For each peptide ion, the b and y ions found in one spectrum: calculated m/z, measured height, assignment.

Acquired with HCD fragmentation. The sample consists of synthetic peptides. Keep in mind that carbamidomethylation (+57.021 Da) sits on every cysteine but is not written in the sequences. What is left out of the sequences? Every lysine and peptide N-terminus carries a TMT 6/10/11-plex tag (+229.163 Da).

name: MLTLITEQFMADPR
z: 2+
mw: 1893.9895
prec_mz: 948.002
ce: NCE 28
data:
  175.119: 40  # y1
  272.172: 999  # y2
  361.211: 50  # b1
  474.295: 30  # b2
  575.342: 30  # b3
  688.427: 50  # b4
  801.511: 80  # b5
  902.558: 30  # b6
  1031.601: 30  # b7
  1094.494: 20  # y9
  1159.659: 20  # b8
  1306.728: 20  # b9
  1534.793: 20  # y13
  1623.832: 170  # b12

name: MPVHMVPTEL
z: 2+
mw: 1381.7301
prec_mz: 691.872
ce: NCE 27
data:
  261.145: 30  # y2
  361.211: 30  # b1
  362.192: 30  # y3
  413.219: 272  # b5 2+
  459.245: 999  # y4
  462.753: 394  # b6 2+
  511.280: 30  # b7 2+
  557.332: 61  # b3
  558.313: 91  # y5
  561.804: 61  # b8 2+
  626.325: 227  # b9 2+
  694.391: 106  # b4
  825.431: 227  # b5
  924.500: 923  # b6

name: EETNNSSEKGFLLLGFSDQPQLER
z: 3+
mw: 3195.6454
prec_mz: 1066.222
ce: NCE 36
data:
  175.119: 314  # y1
  304.162: 57  # y2
  359.213: 200  # b1
  417.246: 57  # y3
  488.255: 171  # b2
  589.303: 57  # b3
  642.357: 257  # y5
  703.346: 114  # b4
  739.380: 171  # b9 2+
  767.891: 228  # b10 2+
  770.416: 999  # y6
  817.389: 114  # b5
  841.425: 457  # b11 2+
  885.442: 57  # y7
  897.967: 542  # b12 2+
  904.421: 57  # b6
  954.509: 428  # b13 2+
  972.474: 143  # y8
  991.453: 57  # b7
  1011.051: 257  # b14 2+
  1039.086: 86  # y16 2+
  1039.562: 285  # b15 2+
  1113.096: 29  # b16 2+
  1119.543: 114  # y9
  1120.496: 171  # b8
  1156.612: 29  # b17 2+
  1176.564: 485  # y10
  1214.126: 228  # b18 2+
  1247.661: 29  # y20 2+
  1278.155: 57  # b19 2+
  1289.648: 314  # y11
  1402.733: 171  # y12
  1511.774: 57  # b23 2+
  1515.817: 86  # y13
  1719.906: 57  # y15

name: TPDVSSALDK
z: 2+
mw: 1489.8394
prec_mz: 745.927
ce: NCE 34
data:
  331.218: 829  # b1
  376.276: 999  # y1
  491.303: 120  # y2
  543.298: 430  # b3
  580.822: 70  # y9 2+
  604.387: 110  # y3
  642.366: 90  # b4
  675.424: 70  # y4
  729.398: 50  # b5
  762.456: 90  # y5
  816.430: 30  # b6
  849.488: 160  # y6
  887.467: 50  # b7
  948.556: 210  # y7
  1000.551: 40  # b8
  1063.583: 30  # y8
  1115.578: 220  # b9
  1160.636: 430  # y9

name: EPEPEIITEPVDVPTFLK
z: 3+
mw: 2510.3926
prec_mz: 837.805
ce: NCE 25
data:
  359.213: 20  # b1
  376.276: 140  # y1
  417.768: 290  # y5 2+
  467.302: 30  # y6 2+
  489.360: 100  # y2
  585.308: 80  # b3
  622.876: 240  # y9 2+
  636.428: 60  # y3
  687.398: 10  # y10 2+
  737.476: 30  # y4
  737.921: 10  # y11 2+
  794.463: 20  # y12 2+
  811.404: 230  # b5
  834.529: 999  # y5
  924.488: 280  # b6
  933.597: 70  # y6
  1037.572: 210  # b7
  1048.624: 120  # y7
  1138.619: 70  # b8
  1147.692: 30  # y8
  1244.745: 390  # y9
  1267.662: 460  # b9
  1373.788: 30  # y10
  1474.835: 30  # y11
  1578.810: 20  # b12
  1677.878: 50  # b13

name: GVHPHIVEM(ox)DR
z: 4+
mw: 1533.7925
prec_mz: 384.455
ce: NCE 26
data:
  175.119: 130  # y1
  253.148: 40  # b5 3+
  262.163: 70  # b3 2+
  287.192: 20  # b1
  290.146: 110  # y2
  290.843: 20  # b6 3+
  310.690: 20  # b4 2+
  323.866: 10  # b7 3+
  333.150: 20  # y5 2+
  366.880: 20  # b8 3+
  379.219: 999  # b5 2+
  386.260: 200  # b2
  435.761: 450  # b6 2+
  437.181: 140  # y3
  458.221: 30  # y7 2+
  485.295: 100  # b7 2+
  506.748: 50  # y8 2+
  523.319: 280  # b3
  549.817: 70  # b8 2+
  566.224: 260  # y4
  620.372: 20  # b4
  665.292: 80  # y5
  757.431: 20  # b5
  778.376: 20  # y6

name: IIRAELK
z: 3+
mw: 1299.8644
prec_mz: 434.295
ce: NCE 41
data:
  306.723: 240  # b3 2+
  343.254: 889  # b1
  376.276: 999  # y1
  406.763: 280  # b5 2+
  423.274: 30  # y5 2+
  456.338: 460  # b2
  463.305: 70  # b6 2+
  479.816: 150  # y6 2+
  489.360: 589  # y2
  618.402: 220  # y3
  689.440: 330  # y4